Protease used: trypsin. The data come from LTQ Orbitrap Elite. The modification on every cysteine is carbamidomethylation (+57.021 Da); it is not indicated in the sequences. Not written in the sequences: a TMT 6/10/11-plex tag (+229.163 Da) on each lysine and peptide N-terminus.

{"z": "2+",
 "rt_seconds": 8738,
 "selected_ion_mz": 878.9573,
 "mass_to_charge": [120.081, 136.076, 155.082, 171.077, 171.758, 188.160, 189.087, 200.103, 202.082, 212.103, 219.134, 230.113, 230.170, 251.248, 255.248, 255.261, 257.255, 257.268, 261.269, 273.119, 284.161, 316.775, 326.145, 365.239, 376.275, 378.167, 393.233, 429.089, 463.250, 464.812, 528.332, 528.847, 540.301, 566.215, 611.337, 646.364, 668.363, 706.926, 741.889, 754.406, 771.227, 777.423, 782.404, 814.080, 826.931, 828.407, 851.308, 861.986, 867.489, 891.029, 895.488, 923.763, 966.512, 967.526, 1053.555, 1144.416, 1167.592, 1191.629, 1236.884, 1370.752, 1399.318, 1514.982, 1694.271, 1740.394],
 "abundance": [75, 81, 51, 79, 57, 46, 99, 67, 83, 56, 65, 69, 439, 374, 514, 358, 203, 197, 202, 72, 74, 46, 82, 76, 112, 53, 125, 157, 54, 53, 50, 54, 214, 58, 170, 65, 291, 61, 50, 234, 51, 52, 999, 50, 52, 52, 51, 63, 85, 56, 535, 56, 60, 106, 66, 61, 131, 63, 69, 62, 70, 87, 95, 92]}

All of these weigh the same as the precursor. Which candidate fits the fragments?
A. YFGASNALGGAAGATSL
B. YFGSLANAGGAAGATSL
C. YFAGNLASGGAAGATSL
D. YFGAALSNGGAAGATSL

Choose C, YFAGNLASGGAAGATSL. Match counts for b and y ions: 6 for A, 5 for B, 10 for C and 6 for D.

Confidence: 0.99
Annotated peaks:
120.081: imm F
136.076: imm Y
200.103: internal GAA
202.082: internal SGG
212.103: internal GAT-H2O
219.134: y2
230.113: internal GAT
230.170: whole tag
273.119: internal ASGG
365.239: a1
393.233: b1
540.301: b2
611.337: b3
668.363: b4
754.406: a5
782.404: b5
867.489: a6
895.488: b6
966.512: b7
1053.555: b8
1167.592: b10